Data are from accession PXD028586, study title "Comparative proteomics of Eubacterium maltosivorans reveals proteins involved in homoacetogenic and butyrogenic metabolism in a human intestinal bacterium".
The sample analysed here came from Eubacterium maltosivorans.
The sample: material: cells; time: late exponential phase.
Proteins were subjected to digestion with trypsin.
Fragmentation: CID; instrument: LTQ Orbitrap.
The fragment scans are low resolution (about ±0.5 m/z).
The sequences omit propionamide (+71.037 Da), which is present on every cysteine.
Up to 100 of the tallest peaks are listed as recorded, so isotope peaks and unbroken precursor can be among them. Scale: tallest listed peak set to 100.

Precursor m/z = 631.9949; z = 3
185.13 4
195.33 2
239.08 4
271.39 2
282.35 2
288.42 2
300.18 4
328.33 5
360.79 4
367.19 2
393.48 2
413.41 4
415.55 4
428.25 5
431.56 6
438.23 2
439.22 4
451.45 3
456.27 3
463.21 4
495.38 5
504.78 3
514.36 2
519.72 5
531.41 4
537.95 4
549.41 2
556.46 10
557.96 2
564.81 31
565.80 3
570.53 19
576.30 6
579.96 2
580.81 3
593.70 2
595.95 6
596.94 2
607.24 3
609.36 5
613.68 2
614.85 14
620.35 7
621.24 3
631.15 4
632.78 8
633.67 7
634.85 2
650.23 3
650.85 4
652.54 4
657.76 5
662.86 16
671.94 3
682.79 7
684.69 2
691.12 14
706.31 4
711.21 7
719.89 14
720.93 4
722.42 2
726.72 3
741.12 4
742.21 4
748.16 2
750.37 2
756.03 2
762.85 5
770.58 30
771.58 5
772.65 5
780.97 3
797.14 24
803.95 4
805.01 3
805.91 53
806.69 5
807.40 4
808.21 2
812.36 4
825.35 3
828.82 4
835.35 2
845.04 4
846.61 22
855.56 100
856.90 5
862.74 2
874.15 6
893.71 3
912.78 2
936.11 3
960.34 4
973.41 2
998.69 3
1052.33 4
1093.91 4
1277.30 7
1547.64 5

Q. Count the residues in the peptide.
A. Its length is 17 residues.

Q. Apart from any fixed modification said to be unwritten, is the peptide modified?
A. No, nothing to report.

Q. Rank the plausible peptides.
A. ALVATDGDIQKAMEYLR
P(correct): 0.99

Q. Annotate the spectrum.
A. 185.13 b2 | 438.23 b5-H2O | 456.27 b5 | 556.46 b11^2 | 564.81 y15-H2O^3 | 570.53 y15^3 | 576.30 y9^2 | 719.89 y12^2 | 722.42 b14^2 | 770.58 y13^2 | 797.14 y14-H2O^2 | 803.95 b15^2 | 805.91 y14^2 | 846.61 y15-H2O^2 | 855.56 y15^2

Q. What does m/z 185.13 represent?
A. The signal at m/z 185.13 is annotated b2: the first 2 residues (AL), charge 1+.

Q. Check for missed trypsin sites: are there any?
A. Cleavage did not occur after K11; the total is 1.

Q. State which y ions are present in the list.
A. y9, y12, y13, y14 and y15.